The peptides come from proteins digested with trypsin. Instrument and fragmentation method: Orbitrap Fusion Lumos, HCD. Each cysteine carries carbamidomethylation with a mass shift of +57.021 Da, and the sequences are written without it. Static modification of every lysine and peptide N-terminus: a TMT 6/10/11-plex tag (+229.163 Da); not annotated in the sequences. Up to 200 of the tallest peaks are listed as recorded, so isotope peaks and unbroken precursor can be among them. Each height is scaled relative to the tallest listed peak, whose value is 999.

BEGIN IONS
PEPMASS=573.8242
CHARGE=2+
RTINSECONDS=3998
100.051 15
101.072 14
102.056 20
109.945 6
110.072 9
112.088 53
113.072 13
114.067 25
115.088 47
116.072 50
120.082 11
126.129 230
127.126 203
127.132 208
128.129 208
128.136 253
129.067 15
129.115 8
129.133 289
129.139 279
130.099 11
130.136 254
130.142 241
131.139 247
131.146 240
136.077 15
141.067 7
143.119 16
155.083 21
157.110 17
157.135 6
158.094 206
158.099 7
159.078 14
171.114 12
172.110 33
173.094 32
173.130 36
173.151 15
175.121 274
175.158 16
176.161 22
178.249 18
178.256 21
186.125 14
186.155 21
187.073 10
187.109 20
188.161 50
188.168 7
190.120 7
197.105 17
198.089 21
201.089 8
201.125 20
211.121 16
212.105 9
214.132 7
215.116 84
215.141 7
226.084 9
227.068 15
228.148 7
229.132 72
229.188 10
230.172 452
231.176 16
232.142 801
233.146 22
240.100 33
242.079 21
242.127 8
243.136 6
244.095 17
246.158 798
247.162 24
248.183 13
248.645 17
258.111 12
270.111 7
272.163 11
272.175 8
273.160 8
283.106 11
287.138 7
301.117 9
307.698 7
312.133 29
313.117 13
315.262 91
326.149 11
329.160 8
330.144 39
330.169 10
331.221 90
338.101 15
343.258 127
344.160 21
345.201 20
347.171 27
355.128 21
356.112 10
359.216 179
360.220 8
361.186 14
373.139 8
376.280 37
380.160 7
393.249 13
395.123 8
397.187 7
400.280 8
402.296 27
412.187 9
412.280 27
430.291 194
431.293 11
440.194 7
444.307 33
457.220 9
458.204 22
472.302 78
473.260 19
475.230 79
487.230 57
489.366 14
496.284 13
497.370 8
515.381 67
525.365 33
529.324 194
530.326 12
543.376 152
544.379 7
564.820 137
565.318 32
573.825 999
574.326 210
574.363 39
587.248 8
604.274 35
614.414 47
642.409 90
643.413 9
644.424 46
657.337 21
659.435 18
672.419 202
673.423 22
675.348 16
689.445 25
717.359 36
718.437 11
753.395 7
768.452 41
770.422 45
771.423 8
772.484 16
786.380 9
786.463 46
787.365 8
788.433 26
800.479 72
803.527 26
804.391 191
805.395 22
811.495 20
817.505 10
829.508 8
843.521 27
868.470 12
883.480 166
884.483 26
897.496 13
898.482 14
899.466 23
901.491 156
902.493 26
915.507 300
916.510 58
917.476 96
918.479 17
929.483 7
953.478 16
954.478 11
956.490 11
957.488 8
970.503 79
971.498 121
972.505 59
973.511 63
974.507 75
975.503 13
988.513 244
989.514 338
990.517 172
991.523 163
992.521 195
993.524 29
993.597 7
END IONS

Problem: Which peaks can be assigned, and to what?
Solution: 175.121: y1, 232.142: y2, 347.171: y3, 475.230: y4, 604.274: y5, 717.359: y6, 804.391: y7, 343.258: b1, 430.291: b2, 543.376: b3, 672.419: b4, 800.479: b5, 915.507: b6, 157.110: y1-H2O, 158.094: y1-NH3, 214.132: y2-H2O, 215.116: y2-NH3, 329.160: y3-H2O, 330.144: y3-NH3, 457.220: y4-H2O, 458.204: y4-NH3, 587.248: y5-NH3, 786.380: y7-H2O, 787.365: y7-NH3, 412.280: b2-H2O, 525.365: b3-H2O, 897.496: b6-H2O, 898.482: b6-NH3, 315.262: a1, 402.296: a2, 515.381: a3, 644.424: a4, 772.484: a5, 564.820: precursor-H2O^2, 573.825: precursor^2, 301.117: internal QDG, 330.169: internal SIE, 355.128: internal EQD-H2O, 373.139: internal EQD, 101.072: immonium Q, 102.056: immonium E, 112.088: immonium R-NH3, 129.115: immonium R, 230.172: tag ion, 126.129: reporter ion, 127.126: reporter ion, 127.132: reporter ion, 128.129: reporter ion, 128.136: reporter ion, 129.133: reporter ion, 129.139: reporter ion, 130.136: reporter ion, 130.142: reporter ion, 131.139: reporter ion, 131.146: reporter ion, 231.176: tag ion M+1, 233.146: y2 M+1, 431.293: b2 M+1, 544.379: b3 M+1, 565.318: precursor-H2O^2 M+1, 574.326: precursor^2 M+1, 673.423: b4 M+1, 805.395: y7 M+1, 916.510: b6 M+1

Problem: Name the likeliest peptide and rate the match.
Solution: LSIEQDGR
Assignment confidence: confident, 99%